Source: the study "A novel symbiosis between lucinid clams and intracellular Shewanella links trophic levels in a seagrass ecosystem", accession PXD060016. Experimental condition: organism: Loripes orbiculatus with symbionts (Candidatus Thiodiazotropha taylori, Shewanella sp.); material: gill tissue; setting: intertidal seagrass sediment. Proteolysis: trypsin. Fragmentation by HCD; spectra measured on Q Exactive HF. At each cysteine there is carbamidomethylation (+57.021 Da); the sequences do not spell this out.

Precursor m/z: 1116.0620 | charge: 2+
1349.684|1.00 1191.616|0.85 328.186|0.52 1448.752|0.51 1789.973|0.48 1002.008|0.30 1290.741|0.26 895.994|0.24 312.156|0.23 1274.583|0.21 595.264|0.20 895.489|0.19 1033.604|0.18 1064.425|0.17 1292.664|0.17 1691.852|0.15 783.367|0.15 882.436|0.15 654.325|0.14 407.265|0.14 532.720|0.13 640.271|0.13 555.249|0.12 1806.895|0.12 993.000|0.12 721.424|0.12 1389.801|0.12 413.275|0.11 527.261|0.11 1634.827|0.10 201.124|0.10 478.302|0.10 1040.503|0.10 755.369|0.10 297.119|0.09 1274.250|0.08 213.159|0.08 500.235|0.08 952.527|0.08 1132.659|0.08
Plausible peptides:
* DLPVDGWVGTPNCVSGVAFLK | confident, 99%
Mods: only the fixed ones | Bond coverage: 11 of 20 | Neutral mass: 2230.109 Da | Order taken from the database: D1-L2, P3-V4, P11-V14, S15-V17, F19-K21
Identified fragments:
1349.684|1.00[y13] 1191.616|0.85[y11] 328.186|0.52[?] 1448.752|0.51[y14] 1789.973|0.48[?] 1002.008|0.30[y19 2+] 1290.741|0.26[?] 895.994|0.24[?] 312.156|0.23[internal PVD] 1274.583|0.21[?] 595.264|0.20[?] 895.489|0.19[?] 1033.604|0.18[?] 1064.425|0.17[?] 1292.664|0.17[y12] 1691.852|0.15[y16] 783.367|0.15[b7] 882.436|0.15[b8] 654.325|0.14[internal PVDGWV] 407.265|0.14[y3] 532.720|0.13[?] 640.271|0.13[?] 555.249|0.12[?] 1806.895|0.12[y17] 993.000|0.12[y19-H2O 2+] 721.424|0.12[y7] 1389.801|0.12[?] 413.275|0.11[?] 527.261|0.11[?] 1634.827|0.10[y15] 201.124|0.10[a2] 478.302|0.10[y4] 1040.503|0.10[b10] 755.369|0.10[a7] 297.119|0.09[?] 1274.250|0.08[?] 213.159|0.08[?] 500.235|0.08[?] 952.527|0.08[?] 1132.659|0.08[?]